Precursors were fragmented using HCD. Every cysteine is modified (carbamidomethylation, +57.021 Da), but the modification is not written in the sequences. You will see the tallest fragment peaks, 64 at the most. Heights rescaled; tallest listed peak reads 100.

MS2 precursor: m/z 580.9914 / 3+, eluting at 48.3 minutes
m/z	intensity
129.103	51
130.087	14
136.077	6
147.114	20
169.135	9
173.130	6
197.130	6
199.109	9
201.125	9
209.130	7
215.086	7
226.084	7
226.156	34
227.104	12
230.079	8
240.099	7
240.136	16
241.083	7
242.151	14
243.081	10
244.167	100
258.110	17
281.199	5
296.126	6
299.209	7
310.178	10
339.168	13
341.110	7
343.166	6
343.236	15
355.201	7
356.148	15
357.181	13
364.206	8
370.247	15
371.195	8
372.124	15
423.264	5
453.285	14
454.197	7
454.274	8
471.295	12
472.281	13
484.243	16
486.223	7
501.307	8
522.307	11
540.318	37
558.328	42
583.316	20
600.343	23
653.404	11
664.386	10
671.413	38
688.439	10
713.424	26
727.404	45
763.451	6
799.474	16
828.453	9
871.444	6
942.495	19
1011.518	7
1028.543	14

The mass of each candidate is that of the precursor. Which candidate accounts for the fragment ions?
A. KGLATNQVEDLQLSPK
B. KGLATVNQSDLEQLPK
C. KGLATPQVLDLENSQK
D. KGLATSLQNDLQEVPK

Candidate D.

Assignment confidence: almost certain
Peak identities: y1-H2O at 129.103, y1-NH3 at 130.087, y1 at 147.114, int VP-CO at 169.135, int SL-CO at 173.130, int VP at 197.130, int SL at 201.125, y2-H2O at 226.156, int ND at 230.079, int QE-H2O at 240.099, int LQ at 242.151, y2 at 244.167, int QE at 258.110, b3-H2O at 281.199, b3 at 299.209, int NDL at 343.166, y3 at 343.236, int DLQ at 357.181, b4 at 370.247, int LQE at 371.195, b5-H2O at 453.285, b5-NH3 at 454.274, b5 at 471.295, y4 at 472.281, int DLQE at 486.223, b6-H2O at 540.318, b6 at 558.328, y5-NH3 at 583.316, y5 at 600.343, b7-H2O at 653.404, b7 at 671.413, y6 at 713.424, b8 at 799.474, y7 at 828.453, y8 at 942.495, b10-NH3 at 1011.518, b10 at 1028.543